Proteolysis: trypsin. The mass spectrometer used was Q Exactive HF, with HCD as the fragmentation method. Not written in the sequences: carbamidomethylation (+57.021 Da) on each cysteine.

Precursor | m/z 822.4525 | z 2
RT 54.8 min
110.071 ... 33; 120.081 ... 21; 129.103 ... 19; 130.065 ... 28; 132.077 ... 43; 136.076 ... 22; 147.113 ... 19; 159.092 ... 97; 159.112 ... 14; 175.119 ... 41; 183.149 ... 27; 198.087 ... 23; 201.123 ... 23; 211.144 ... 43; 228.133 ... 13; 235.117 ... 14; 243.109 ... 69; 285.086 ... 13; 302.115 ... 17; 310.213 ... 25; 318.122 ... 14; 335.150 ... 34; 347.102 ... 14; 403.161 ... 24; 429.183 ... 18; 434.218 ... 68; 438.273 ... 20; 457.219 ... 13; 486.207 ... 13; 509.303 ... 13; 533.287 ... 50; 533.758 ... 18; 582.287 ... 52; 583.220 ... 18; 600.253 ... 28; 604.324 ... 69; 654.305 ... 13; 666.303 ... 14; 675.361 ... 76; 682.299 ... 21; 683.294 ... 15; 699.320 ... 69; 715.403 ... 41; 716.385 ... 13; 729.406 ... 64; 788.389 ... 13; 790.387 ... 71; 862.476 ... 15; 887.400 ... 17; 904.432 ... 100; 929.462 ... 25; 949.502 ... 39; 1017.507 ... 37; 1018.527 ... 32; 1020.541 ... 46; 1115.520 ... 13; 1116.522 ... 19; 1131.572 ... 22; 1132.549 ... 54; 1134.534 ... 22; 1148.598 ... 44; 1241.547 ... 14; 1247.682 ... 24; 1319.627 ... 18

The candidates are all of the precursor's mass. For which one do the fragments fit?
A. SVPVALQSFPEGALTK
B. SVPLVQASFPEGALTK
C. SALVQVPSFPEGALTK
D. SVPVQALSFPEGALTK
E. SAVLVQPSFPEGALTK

Answer: B

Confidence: high
Interpreted peaks: 120.08 (imm F), 129.10 (y1-H2O), 147.11 (y1), 159.11 (a2), 715.40 (y7), 729.41 (y14++), 862.48 (y8), 949.50 (y9), 1020.54 (y10), 1131.57 (y11-NH3), 1148.60 (y11)